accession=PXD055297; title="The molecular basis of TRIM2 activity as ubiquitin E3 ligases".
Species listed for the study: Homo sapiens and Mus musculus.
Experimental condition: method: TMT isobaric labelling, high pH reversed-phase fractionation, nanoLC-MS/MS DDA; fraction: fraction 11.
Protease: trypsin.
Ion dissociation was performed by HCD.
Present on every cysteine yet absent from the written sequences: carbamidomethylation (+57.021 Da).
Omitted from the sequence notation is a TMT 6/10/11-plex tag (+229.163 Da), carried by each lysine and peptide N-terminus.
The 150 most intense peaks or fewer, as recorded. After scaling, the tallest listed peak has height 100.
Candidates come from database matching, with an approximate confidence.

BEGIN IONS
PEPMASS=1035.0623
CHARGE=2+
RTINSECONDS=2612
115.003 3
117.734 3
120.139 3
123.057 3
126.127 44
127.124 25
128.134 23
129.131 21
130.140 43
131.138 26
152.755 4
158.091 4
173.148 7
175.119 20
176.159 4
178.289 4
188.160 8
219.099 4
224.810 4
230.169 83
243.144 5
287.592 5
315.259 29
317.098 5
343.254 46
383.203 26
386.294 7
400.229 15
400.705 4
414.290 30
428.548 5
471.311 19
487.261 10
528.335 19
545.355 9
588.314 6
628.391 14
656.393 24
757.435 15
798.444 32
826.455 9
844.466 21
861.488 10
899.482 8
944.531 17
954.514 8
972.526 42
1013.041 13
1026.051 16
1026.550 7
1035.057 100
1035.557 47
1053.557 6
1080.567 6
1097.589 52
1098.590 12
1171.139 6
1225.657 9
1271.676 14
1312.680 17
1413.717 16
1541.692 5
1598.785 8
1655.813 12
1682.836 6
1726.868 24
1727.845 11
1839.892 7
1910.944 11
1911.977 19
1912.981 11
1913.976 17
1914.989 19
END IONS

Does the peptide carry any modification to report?
No modification to report.

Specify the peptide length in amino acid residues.
Number of residues: 18.

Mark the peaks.
126.127 is tag reporter; 127.124 is tag reporter; 128.134 is tag reporter; 129.131 is tag reporter; 130.140 is tag reporter; 131.138 is tag reporter; 158.091 is y1-NH3; 175.119 is y1; 230.169 is cleaved tag; 315.259 is a1; 343.254 is b1; 383.203 is y3-NH3; 386.294 is a2; 400.229 is y3; 414.290 is b2; 471.311 is b3; 487.261 is y4; 528.335 is b4; 588.314 is y5; 656.393 is b5; 757.435 is b6; 798.444 is y7; 826.455 is b7-H2O; 844.466 is b7; 899.482 is y8; 944.531 is a8; 954.514 is b8-H2O; 972.526 is b8; 1026.051 is parent-H2O(2+); 1026.550 is parent-H2O(2+) iso1; 1035.057 is parent(2+); 1035.557 is parent(2+) iso1; 1080.567 is y10-NH3; 1097.589 is y10; 1098.590 is y10 iso1; 1225.657 is y11; 1271.676 is b11; 1312.680 is y12; 1413.717 is y13; 1598.785 is y15; 1655.813 is y16; 1726.868 is y17

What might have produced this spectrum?
LAGGQTSQPTTPLTSPQR
Match probability: 99%

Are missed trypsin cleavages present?
Zero missed sites.

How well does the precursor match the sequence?
The expected m/z is 1035.0631, making the error -0.7 ppm.

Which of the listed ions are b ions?
b1, b2, b3, b4, b5, b6, b7, b8 and b11.

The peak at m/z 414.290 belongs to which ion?
m/z 414.290: b2, the first 2 residues (LA), charge 1+.